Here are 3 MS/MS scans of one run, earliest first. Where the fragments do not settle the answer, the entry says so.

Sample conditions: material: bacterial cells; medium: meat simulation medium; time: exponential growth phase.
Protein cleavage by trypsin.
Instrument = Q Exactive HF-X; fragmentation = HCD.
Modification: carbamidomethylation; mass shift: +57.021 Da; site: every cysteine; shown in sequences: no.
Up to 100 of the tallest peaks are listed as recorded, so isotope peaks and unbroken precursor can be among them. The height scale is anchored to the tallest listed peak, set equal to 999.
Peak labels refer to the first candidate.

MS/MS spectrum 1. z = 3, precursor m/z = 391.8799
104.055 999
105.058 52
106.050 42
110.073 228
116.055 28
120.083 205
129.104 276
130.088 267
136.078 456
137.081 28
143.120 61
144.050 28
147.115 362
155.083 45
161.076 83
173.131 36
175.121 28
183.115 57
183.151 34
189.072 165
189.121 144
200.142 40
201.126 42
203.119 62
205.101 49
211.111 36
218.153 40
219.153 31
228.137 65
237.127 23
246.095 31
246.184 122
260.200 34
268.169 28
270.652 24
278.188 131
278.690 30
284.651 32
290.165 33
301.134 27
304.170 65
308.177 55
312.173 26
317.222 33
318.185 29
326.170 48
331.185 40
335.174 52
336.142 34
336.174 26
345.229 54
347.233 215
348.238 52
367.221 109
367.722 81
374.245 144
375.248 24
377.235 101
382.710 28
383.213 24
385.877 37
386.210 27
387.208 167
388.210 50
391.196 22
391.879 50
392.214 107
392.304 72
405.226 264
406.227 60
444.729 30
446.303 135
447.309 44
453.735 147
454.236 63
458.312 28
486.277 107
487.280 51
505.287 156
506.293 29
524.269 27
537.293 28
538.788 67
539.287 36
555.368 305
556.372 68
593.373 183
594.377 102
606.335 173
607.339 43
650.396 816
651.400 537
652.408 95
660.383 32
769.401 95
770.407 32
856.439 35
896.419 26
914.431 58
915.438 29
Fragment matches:
y(1) +K	147.12
y(2) +I	260.20
y(3) +G	317.22
y(4) +G	374.25
y(5) +M	505.29
y(6) +T	606.34
y(7) +Y	769.40
y(8)^2 +H	453.74
y(10)^2 +GI	538.79
b(2) +PG	155.08
b(3) +I	268.17
b(4) +H	405.23
b(4)^2	203.12
b(5)^2 +Y	284.65
b(6)^2 +T	335.17
b(9) +MGG	914.43
y(1)-18	129.10
y(1)-17	130.09
y(8)-18^2	444.73
b(6)-18^2	326.17
b(9)-18	896.42
a(4)	377.24
prec-18^3	385.88
prec^3	391.88
internal MG-28	161.08
internal MG	189.07
internal GGI	228.14
internal MGG	246.10
internal HY	301.13
internal GIH	308.18
M immonium	104.06
H immonium	110.07
Y immonium	136.08
M immonium+i	105.06
Y immonium+i	137.08
y(4)+i	375.25
prec-18^3+i	386.21
b(4)+i	406.23
y(8)^2+i	454.24
y(5)+i	506.29
y(10)^2+i	539.29
y(6)+i	607.34
y(7)+i	770.41
b(9)+i	915.44
Peptide: PGIHYTMGGIK [near certain]
Monoisotopic mass: 1172.6012 Da
Intensity explained: 50%
Bonds covered: 10 of 10
Order taken from the database: none

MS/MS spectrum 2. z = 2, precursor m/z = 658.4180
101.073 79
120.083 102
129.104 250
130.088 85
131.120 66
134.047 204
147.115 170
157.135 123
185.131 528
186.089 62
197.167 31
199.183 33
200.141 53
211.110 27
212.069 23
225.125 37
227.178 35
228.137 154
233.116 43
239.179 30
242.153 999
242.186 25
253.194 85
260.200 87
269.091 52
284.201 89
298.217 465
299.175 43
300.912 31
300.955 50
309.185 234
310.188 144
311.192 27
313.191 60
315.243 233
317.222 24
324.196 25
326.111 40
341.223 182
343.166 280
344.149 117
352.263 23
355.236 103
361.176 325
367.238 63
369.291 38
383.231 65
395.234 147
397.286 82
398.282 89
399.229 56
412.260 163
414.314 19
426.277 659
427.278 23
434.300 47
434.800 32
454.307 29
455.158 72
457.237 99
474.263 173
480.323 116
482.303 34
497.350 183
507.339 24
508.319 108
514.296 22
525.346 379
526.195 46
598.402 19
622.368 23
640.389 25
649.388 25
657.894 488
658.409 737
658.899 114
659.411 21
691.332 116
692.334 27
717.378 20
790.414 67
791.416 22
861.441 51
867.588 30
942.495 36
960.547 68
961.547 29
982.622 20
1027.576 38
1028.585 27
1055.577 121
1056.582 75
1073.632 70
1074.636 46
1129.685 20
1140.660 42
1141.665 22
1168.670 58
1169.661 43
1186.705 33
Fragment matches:
y(1) +K	147.12
y(10)	960.55
y(11) +I	1073.63
y(12) +L	1186.71
b(2) +KL	242.19
y(1)-18	129.10
y(1)-17	130.09
prec-17^2	649.39
y(10)+i	961.55
y(11)+i	1074.64
Peptide: KLIGIDLGGTTVK as its M+1 isotope [long shot]

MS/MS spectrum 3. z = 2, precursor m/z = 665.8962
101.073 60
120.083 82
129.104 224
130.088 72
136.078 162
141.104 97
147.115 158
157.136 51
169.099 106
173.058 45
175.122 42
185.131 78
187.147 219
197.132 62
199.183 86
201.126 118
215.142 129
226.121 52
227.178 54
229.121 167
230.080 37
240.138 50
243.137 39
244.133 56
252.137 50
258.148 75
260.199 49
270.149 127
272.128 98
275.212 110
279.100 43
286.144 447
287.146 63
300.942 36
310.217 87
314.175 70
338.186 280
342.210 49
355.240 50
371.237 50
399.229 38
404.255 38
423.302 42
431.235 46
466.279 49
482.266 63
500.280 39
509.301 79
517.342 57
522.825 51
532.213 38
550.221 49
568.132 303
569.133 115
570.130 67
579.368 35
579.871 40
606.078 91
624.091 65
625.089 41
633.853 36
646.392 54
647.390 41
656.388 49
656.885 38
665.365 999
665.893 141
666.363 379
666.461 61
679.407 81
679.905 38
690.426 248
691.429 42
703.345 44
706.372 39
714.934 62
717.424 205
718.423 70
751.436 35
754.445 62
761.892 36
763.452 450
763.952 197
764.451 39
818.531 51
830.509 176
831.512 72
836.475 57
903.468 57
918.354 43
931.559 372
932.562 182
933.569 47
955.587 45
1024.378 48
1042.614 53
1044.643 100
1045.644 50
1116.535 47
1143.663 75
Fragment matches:
y(1) +K	147.12
y(2) +K	275.21
y(3) +E	404.26
y(4) +L	517.34
y(5) +E	646.39
y(6) +A	717.42
y(7) +L	830.51
y(8) +T	931.56
y(8)^2	466.28
y(9) +L	1044.64
y(9)^2	522.83
y(10)^2 +L	579.37
b(2) +GD	173.06
b(3) +L	286.14
b(4) +L	399.23
b(5) +T	500.28
y(1)-18	129.10
y(1)-17	130.09
b(5)-18	482.27
a(3)	258.15
a(4)	371.24
prec-18^2	656.39
internal LAE	314.18
internal DLL	342.21
b(3)+i	287.15
y(10)^2+i	579.87
y(5)+i	647.39
prec-18^2+i	656.89
y(6)+i	718.42
y(7)+i	831.51
y(8)+i	932.56
y(8)+2i	933.57
y(9)+i	1045.64
Peptide: GDLLTLAELEKK as its M+1 isotope [near certain]
Monoisotopic mass: 1328.7551 Da
Intensity explained: 32%
Bonds covered: 10 of 11
Order taken from the database: G1-D2